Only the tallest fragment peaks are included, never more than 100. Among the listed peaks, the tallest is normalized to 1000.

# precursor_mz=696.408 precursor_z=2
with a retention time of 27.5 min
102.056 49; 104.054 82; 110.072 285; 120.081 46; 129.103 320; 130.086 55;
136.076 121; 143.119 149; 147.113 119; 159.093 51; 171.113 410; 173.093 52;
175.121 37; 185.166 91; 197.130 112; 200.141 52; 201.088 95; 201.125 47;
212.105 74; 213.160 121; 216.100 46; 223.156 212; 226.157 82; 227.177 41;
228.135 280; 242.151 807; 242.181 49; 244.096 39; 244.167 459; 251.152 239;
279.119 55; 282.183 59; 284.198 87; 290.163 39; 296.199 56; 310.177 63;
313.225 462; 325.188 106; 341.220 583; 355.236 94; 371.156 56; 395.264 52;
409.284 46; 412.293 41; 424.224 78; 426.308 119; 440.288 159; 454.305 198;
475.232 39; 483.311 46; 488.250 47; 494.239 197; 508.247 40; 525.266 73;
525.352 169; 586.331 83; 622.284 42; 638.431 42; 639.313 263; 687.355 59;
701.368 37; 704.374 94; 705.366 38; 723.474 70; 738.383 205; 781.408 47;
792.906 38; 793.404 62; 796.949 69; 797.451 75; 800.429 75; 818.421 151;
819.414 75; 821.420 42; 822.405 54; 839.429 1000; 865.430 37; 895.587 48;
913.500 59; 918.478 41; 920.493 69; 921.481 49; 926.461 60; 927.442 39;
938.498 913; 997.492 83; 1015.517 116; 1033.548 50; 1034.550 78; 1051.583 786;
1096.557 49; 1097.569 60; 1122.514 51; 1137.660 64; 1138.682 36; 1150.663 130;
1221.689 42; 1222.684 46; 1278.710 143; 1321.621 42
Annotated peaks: 147.113: y1 +K | 310.177: y2 +Y | 424.224: y3 +N | 525.266: y4 +T | 639.313: y5 +N | 738.383: y6 +V | 839.429: y7 +T | 938.498: y8 +V | 1051.583: y9 +L | 1150.663: y10 +V | 1221.689: y11 +A | 1278.710: y12 +G | 171.113: b2 +IG | 242.151: b3 +A | 341.220: b4 +V | 454.305: b5 +L | 129.103: y1-H2O | 130.086: y1-NH3 | 508.247: y4-NH3 | 622.284: y5-NH3 | 821.420: y7-H2O | 822.405: y7-NH3 | 920.493: y8-H2O | 1034.550: y9-NH3 | 143.119: a2 | 313.225: a4 | 426.308: a5 | 185.166: int VL-CO | 201.125: int VT | 213.160: int VL | 216.100: int NT | 228.135: int GAV | 284.198: int AVL | 136.076: immonium Y | 1222.684: y11 iso1
Candidate sequences:
1. IGAVLVTVNTNYK, probability 0.90
Molecular formula: C63H106N16O19
Theoretical neutral mass: 1390.7820 Da
Share of listed intensity explained: 61%
Cleavages seen: 12 of 12
Protein match: Fatty-acyl-CoA synthase (SAMN02745219_01463, A0A1M6FGX7)
Protein positions: 82-94
Residues the ladder does not order: none
Probable co-eluting peptide: HLGGEPLNMGDAGAKIPALPK/3 at m/z 696.05, with 244.167: y2 | 251.152: b2 | 494.239: b5 | 704.374: b7 | 818.421: b8 | 1137.660: y12

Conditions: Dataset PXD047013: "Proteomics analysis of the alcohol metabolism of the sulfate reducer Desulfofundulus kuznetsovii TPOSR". The sample was taken from Desulfofundulus sp. TPOSR. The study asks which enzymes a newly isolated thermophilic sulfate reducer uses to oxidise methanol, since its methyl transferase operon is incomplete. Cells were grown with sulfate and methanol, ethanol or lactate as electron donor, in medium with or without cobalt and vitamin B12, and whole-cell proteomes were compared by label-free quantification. Recorded for this sample: strain: TPOSR (DSM 110707); genome: GCF_011393055.1; material: cells; treatment: lactate (20 mM) as electron donor; time: mid-exponential phase. Protease used: trypsin. Which instrument and fragmentation? Orbitrap Exploris 480 and HCD.